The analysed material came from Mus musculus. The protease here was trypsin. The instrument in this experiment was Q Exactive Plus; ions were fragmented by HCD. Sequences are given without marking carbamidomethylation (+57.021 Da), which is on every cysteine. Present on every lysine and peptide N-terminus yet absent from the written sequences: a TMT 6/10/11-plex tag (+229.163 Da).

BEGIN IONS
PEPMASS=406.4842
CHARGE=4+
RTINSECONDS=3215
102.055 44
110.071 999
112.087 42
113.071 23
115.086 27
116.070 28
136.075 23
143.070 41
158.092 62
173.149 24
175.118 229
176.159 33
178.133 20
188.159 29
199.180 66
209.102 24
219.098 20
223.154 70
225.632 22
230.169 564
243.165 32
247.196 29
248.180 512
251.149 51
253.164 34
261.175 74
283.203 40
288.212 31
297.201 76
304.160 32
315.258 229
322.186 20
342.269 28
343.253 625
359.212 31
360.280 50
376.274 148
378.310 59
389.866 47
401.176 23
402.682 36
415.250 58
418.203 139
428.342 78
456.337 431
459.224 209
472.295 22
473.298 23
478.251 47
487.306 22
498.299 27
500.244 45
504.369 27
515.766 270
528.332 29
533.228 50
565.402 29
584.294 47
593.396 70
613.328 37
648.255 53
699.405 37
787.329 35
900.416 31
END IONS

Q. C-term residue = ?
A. R, that is, arginine.

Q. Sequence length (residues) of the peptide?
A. 11 residues.

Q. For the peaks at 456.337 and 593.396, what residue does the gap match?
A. For a gap of 137.059, the match is histidine (H), with residue mass 137.059.

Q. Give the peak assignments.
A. y1 +R 175.118; y2 +E 304.160; y3 +N 418.203; y4 +D 533.228; y5 +D 648.255; y6(2+) +R 402.682; y7(2+) +I 459.224; y8(2+) +I 515.766; y9(2+) +H 584.294; y9(3+) 389.866; b1 +L 343.253; b2 +L 456.337; b3 +H 593.396; b3(2+) 297.201; y1-NH3 158.092; y3-NH3 401.176; y6-NH3 787.329; y7-NH3 900.416; a1 315.258; a2 428.342; a3 565.402; int. LH-CO 223.154; int. LH 251.149; int. IIRD 498.299; int. IRDD 500.244; immonium E 102.055; immonium H 110.071; immonium R-NH3 112.087; intact tag 230.169

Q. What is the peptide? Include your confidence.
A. LLHIIRDDNER
Probability: 0.99

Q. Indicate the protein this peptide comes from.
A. Non-SMC condensin I complex, subunit G (Ncapg, E9PWG6), residues 448 to 458.